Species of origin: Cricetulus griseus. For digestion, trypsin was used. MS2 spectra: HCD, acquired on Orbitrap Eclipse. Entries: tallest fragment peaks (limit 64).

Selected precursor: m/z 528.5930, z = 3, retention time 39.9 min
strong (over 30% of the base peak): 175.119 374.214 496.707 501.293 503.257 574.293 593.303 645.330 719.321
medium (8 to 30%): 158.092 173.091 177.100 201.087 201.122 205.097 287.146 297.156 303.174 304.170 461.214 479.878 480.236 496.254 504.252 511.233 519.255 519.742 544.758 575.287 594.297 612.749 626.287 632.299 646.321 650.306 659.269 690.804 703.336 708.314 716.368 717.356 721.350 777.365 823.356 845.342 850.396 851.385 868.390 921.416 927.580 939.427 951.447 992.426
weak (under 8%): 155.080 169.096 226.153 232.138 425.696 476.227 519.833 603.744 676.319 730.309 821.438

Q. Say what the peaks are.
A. [(158.092, "y1-NH3"), (169.096, "b3-H2O++"), (175.119, "y1"), (232.138, "y2"), (303.174, "y3"), (374.214, "y4"), (425.696, "b8-H2O++"), (461.214, "b9-H2O++"), (503.257, "y5"), (574.293, "y6"), (632.299, "b13-H2O++"), (645.330, "y7"), (650.306, "b6-H2O"), (716.368, "y8"), (721.350, "b7-H2O"), (850.396, "b8-H2O"), (851.385, "b8-NH3"), (939.427, "b9")]

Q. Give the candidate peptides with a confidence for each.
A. EPKPESAEAAAEAAGR
How sure: firm, 99%

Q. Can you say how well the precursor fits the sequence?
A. The error is -1.0 ppm relative to the theoretical m/z of 528.5935.

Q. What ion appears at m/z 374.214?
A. For m/z 374.214, the assignment is y4: the last 4 residues (AAGR), charge 1+.